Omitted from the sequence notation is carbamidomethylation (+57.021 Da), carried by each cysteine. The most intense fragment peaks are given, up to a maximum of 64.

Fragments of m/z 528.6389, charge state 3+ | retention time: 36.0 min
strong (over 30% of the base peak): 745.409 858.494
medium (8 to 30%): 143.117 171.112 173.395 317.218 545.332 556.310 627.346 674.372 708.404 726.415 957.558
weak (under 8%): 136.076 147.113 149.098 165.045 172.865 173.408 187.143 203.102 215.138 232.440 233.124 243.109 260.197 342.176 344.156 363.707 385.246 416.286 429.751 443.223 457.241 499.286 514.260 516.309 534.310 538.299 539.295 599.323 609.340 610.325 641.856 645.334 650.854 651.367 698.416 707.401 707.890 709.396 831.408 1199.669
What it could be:
* AVLTGGQVIAEEVGLK | 99%
PTMs: none; Formula: C70H122N18O23; Bonds covered: 13 of 15; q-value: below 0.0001; Species: Ferrimicrobium acidiphilum; Observed mass: 1582.895 Da; Peptide ends: one end was not made by the enzyme
Fragment ions: 147.113 [y_1], 260.197 [y_2], 317.218 [y_3], 416.286 [y_4], 545.332 [y_5], 674.372 [y_6], 745.409 [y_7], 858.494 [y_8], 429.751 [y_8++], 957.558 [y_9], 1199.669 [y_12], 650.854 [y_13++], 707.401 [y_14++], 171.112 [b_2], 385.246 [b_4], 499.286 [b_6], 627.346 [b_7], 726.415 [b_8], 534.310 [y_10-H2O++], 641.856 [y_13-H2O++], 609.340 [b_7-H2O], 610.325 [b_7-NH3], 708.404 [b_8-H2O], 709.396 [b_8-NH3], 143.117 [a_2], 698.416 [a_8], 187.143 [internal-LT-CO], 215.138 [internal-LT], 243.109 [internal-GGQ], 342.176 [internal-GGQV], 344.156 [internal-TGGQ]

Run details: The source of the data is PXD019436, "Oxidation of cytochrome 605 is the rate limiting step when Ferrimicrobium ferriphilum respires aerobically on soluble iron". The material is from Ferrimicrobium acidiphilum DSM 19497. Conditions of this sample: run type: fraction series; strain: DSM 19497; material: cells; fraction: basic reverse phase fraction 09. Protein digestion was performed with trypsin. MS instrument: Orbitrap Fusion | fragmentation: HCD.